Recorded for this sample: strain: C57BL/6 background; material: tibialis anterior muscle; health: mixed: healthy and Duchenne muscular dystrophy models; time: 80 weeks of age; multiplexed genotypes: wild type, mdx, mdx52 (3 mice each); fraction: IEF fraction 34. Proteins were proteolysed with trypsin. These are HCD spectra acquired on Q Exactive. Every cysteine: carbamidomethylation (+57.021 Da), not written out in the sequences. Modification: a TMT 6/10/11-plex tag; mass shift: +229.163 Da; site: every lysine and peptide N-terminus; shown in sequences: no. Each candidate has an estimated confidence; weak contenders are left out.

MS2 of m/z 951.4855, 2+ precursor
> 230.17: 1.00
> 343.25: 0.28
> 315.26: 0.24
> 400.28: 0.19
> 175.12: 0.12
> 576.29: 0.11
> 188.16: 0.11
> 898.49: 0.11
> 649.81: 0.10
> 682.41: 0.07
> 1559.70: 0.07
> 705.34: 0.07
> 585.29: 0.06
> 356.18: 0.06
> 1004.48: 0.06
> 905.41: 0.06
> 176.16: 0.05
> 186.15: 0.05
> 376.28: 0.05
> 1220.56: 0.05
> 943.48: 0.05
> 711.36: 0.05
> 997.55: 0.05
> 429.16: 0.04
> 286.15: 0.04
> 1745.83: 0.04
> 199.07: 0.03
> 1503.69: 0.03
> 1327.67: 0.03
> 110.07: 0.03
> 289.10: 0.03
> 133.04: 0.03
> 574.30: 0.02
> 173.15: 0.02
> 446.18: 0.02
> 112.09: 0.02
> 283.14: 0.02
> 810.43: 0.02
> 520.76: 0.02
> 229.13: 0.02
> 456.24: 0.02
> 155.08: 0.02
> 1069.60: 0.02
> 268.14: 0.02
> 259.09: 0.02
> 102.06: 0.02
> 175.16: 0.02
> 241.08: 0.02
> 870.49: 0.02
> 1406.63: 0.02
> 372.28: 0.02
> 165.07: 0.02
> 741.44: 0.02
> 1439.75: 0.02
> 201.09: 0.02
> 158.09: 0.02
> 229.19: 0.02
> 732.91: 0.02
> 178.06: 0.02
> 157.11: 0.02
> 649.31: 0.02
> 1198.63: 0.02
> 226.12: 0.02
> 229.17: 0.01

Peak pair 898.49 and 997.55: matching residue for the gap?
Gap: 99.06 | Match: valine (V) | Residue mass: 99.07

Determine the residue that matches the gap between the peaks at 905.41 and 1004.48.
With a residue mass of 99.07, valine (V) matches the gap of 99.07.

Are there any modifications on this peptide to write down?
No modification to report.

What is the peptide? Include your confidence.
1. LGPGQSEVAEELCQR, probability 99%

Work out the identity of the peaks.
102.06 immonium E | 112.09 immonium R-NH3 | 133.04 immonium C(cam) | 155.08 int GP | 157.11 y1-H2O | 158.09 y1-NH3 | 175.12 y1 | 201.09 int AE | 230.17 whole tag | 241.08 int EE-H2O | 259.09 int EE | 283.14 int PGQ | 286.15 y2-NH3 | 289.10 int CQ | 315.26 a1 | 343.25 b1 | 372.28 a2 | 400.28 b2 | 446.18 y3-NH3 | 576.29 y4 | 682.41 b5 | 705.34 y5 | 870.49 a7 | 898.49 b7 | 905.41 y7 | 997.55 b8 | 1004.48 y8 | 1220.56 y10 | 1439.75 b12 | 1559.70 y14

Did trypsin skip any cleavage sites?
Count: 0.

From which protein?
Myomegalin (Pde4dip, Q80YT7), residues 605 to 619.